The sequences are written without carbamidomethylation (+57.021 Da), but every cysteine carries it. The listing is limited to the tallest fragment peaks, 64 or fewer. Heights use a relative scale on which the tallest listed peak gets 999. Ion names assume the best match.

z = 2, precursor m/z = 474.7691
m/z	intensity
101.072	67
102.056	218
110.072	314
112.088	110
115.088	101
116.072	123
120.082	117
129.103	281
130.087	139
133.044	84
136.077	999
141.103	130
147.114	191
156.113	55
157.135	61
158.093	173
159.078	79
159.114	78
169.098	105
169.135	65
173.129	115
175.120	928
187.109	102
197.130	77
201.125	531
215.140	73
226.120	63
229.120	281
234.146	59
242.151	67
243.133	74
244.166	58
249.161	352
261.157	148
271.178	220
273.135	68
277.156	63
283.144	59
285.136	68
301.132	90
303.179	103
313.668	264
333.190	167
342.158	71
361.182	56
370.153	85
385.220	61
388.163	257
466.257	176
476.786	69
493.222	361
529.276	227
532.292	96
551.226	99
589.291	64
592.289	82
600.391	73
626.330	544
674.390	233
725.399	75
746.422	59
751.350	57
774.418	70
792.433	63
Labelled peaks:
| m/z | ion |
|---|---|
| 175.12 | y1 |
| 792.43 | y6 |
| 385.22 | b3 |
| 532.29 | b4 |
| 774.42 | b6 |
| 158.09 | y1-NH3 |
| 746.42 | a6 |
| 466.26 | parent-NH3++ |
| 102.06 | imm. E |
| 112.09 | imm. R-NH3 |
| 120.08 | imm. F |
Best hit: RVEFIER, 0.95
Monoisotopic mass: 947.5189 Da; Bond coverage: 4 of 6; Species: Candida albicans; Residues the ladder does not order: V2-E3, I5-E6

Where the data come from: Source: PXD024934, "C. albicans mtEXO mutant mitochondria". Taxonomy: Candida albicans. Recorded for this sample: material: isolated mitochondria; extract: FASP trypsin digest. The proteins had been digested by trypsin. Mass spectrometer LTQ Orbitrap Elite, fragmentation HCD.